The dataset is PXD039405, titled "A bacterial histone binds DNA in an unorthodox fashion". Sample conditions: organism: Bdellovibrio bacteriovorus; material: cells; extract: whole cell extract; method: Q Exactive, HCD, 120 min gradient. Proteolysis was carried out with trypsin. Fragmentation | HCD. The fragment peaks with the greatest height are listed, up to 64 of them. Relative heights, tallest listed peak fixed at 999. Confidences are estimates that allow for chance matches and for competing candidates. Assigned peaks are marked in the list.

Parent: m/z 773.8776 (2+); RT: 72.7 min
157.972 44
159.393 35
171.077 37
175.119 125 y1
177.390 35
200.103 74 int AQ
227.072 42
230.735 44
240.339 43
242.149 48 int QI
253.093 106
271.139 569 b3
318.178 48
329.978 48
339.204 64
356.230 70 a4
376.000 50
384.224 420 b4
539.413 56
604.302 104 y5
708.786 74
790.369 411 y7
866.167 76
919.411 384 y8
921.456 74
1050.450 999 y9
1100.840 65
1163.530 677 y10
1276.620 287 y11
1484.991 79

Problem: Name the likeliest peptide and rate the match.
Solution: AAQIIMEGETQAER
Probability: 0.99

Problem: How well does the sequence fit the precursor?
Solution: Against the calculated m/z of 773.8801, the error is -3.3 ppm.

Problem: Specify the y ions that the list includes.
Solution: y1, y5, y7, y8, y9, y10 and y11.

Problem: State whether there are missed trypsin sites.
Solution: No site was missed.

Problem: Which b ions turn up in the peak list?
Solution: b3 and b4.